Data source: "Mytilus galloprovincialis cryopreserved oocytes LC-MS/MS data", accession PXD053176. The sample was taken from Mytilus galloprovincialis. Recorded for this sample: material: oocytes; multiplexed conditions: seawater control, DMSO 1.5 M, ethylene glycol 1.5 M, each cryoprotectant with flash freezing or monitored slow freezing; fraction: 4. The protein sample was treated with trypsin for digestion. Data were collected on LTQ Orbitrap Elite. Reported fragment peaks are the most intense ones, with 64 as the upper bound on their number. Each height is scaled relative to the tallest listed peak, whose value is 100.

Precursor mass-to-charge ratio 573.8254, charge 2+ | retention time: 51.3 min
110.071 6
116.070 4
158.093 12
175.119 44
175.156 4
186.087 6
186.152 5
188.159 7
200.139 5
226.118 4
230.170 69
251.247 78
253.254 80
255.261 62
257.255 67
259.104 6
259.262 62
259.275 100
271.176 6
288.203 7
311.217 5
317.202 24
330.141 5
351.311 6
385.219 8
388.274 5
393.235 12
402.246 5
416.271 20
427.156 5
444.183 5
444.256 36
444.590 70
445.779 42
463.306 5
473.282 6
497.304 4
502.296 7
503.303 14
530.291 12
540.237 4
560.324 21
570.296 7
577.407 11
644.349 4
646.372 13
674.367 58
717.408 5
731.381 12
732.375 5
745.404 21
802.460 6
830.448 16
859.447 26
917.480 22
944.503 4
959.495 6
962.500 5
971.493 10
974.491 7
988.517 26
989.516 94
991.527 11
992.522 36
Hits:
  [TMT6plex]-SVSGNANIR | secure, 99%
Modified residues: a TMT 6/10/11-plex tag on the N-terminus
Molecular formula: C44[13C]4H84N15[15N]O16
Theoretical neutral mass: 1145.6356 Da
Matched intensity: 31%
Backbone bonds with an ion: 8 of 8
Protein's organism: Mytilus galloprovincialis
Order not fixed by the main ion series: none
Peaks accounted for:
175.119: y1
288.203: y2
402.246: y3
473.282: y4
644.349: y6
731.381: y7
830.448: y8
317.202: b1
416.271: b2
503.303: b3
560.324: b4
674.367: b5
745.404: b6
859.447: b7
158.093: y1-NH3
271.176: y2-NH3
385.219: y3-NH3
570.296: y5-NH3
388.274: a2
646.372: a5
717.408: a6
259.104: internal SGN
330.141: internal SGNA
230.170: whole tag